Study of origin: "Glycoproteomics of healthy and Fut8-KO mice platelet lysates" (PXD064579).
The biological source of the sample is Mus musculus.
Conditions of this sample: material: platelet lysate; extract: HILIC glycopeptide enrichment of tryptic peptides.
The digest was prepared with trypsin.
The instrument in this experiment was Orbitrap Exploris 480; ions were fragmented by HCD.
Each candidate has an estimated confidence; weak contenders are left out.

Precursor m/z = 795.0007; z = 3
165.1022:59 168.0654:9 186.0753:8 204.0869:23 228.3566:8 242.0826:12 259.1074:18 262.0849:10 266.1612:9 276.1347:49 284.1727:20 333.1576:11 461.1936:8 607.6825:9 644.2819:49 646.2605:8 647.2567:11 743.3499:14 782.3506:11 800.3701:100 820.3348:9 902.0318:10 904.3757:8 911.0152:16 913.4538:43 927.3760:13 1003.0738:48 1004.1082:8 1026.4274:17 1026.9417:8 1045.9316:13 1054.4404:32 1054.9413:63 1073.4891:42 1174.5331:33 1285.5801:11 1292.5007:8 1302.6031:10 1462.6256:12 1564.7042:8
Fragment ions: y2 = 284.17 | y5 = 644.28 | y6 = 743.35 | y7 = 800.37 | y8 = 913.45 | y9 = 1073.49 | y10 = 1174.53 | y11 = 1302.60 | y12 = 1462.63 | y13 2+ = 782.35 | y18 2+ = 1054.44 | b2 = 276.13 | b3 = 333.16 | b7 = 820.33 | y2-H2O = 266.16 | y11-NH3 = 1285.58 | y18-NH3 2+ = 1045.93 | b2-NH3 = 259.11 | b11-H2O = 1292.50 | int(TC(cam)) = 262.08 | y18 2+ isotope = 1054.94
Likeliest peptide: FQGPTC(cam)ETC(cam)QTC(cam)LGVC(cam)AEHK - 99%
Molecular formula: C96H151N29O34S4
Theoretical neutral mass: 2381.9861 Da
Error: -2.4 ppm
Bonds covered: 12 of 19
From protein: Integrin beta-1 (Itgb1, P09055)
Residues: 625-644
Residues the ladder does not order: F1-Q2, P4-E7, C16-E18, H19-K20